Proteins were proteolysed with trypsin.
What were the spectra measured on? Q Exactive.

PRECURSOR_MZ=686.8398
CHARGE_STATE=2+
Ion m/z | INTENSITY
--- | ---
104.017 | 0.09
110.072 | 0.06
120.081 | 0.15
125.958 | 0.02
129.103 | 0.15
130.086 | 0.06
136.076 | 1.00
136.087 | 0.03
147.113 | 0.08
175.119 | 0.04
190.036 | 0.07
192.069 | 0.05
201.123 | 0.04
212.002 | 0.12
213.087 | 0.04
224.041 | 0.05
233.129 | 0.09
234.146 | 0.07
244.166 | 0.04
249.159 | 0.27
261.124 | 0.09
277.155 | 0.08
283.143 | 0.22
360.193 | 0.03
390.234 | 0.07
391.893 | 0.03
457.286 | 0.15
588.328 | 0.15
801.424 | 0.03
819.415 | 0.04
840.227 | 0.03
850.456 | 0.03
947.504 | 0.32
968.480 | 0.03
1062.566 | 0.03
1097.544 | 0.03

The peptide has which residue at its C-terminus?
K = lysine.

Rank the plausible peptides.
YFDPYVMPGRK
Confidence: 0.99
Next best: none

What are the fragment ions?
Imm-Y at 136.08, y_8 at 947.50, a_2 at 283.14, y_1-H2O at 129.10, y_4 at 457.29, Imm-F at 120.08, y_5 at 588.33, internal-PY-CO at 233.13, internal-PY at 261.12, y_1 at 147.11, y_1-NH3 at 130.09, internal-DP at 213.09, y_7 at 850.46, internal-PYV at 360.19